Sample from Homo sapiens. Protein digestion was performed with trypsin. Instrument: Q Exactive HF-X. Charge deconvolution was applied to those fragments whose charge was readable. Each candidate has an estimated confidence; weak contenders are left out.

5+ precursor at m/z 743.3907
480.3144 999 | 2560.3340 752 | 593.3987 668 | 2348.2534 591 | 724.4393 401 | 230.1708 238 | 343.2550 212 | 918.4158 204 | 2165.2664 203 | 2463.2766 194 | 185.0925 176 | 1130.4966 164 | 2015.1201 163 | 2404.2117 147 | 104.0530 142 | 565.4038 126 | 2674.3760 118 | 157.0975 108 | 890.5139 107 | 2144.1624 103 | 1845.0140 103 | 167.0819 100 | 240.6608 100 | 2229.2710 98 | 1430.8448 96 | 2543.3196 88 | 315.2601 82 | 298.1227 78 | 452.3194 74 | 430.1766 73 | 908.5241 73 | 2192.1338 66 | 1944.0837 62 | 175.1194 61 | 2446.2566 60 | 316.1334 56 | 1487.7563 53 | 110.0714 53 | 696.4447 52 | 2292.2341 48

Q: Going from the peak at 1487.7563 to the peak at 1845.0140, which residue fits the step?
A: The step is 357.2577; lysine (K) with a TMT 6/10/11-plex tag has residue mass 357.2579 and matches it.

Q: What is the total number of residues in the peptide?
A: Residues: 26.

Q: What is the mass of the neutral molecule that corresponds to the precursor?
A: Computed: 3711.917 Da. Method: (m/z − 1.00728) × 5.

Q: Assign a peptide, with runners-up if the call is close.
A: [TMT6plex]-IHIMPSMNPDGFEAVK[TMT6plex]K[TMT6plex]PDC[Carbamidomethyl]YYSIGR (0.99)

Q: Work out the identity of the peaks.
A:
Imm-M	104.05
Imm-H	110.07
PS-CO internal	157.10
PS-H2O internal	167.08
y1	175.12
PS internal	185.09
whole tag	230.17
b2++	240.66
MPS-H2O internal	298.12
a1	315.26
MPS internal	316.13
b1	343.26
PSMN internal	430.18
a2	452.32
b2	480.31
a3	565.40
b3	593.40
a4	696.44
b4	724.44
b6-H2O	890.51
b6	908.52
y7	918.42
y9	1130.50
y10	1487.76
y11	1845.01
y12	1944.08
y13	2015.12
y14	2144.16
y16	2348.25
y17-NH3	2446.26
y17	2463.28
y18-NH3	2543.32
y18	2560.33
y19	2674.38

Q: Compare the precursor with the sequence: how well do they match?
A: We calculate m/z 743.3910, so the error is -0.3 ppm.